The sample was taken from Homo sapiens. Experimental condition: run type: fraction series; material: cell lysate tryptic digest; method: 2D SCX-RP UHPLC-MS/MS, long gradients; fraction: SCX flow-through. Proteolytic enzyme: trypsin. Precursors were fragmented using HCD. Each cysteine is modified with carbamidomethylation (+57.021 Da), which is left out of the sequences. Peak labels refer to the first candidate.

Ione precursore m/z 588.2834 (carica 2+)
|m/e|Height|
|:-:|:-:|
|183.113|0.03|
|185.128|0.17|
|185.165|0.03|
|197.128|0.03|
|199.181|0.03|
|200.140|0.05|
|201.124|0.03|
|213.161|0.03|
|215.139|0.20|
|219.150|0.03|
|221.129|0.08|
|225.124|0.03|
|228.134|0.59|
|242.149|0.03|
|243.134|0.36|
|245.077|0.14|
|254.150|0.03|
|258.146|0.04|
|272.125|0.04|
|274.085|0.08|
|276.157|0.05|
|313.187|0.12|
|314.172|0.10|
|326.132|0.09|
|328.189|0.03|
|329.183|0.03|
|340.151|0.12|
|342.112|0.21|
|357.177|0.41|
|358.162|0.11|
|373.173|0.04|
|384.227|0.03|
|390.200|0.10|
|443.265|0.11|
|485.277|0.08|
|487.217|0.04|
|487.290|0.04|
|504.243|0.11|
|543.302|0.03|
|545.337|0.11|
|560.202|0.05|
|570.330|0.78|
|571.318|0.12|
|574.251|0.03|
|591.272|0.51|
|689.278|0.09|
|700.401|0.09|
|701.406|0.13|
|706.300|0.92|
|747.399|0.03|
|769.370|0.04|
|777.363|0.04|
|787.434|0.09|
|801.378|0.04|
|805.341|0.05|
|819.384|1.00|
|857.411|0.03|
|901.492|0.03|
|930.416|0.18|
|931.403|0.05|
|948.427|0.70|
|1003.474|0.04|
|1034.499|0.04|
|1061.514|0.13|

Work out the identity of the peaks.
- 276.157: y2
- 390.200: y3
- 504.243: y4
- 591.272: y5
- 706.300: y6
- 819.384: y7
- 948.427: y8
- 1061.514: y9
- 228.134: b2
- 357.177: b3
- 258.146: y2-H2O
- 373.173: y3-NH3
- 487.217: y4-NH3
- 574.251: y5-NH3
- 689.278: y6-NH3
- 801.378: y7-H2O
- 930.416: y8-H2O
- 931.403: y8-NH3
- 200.140: a2
- 329.183: a3
- 215.139: LE-CO internal
- 225.124: LE-H2O internal
- 243.134: LE internal
- 340.151: ELD-H2O internal
- 358.162: ELD internal

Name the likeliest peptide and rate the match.
(carb)-ALELDSNNEK
Assignment confidence: secure

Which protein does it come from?
Peptidyl-prolyl cis-trans isomerase FKBP4 (FKBP4, Q02790), residues 345 to 354.

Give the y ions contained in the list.
y2, y3, y4, y5, y6, y7, y8 and y9.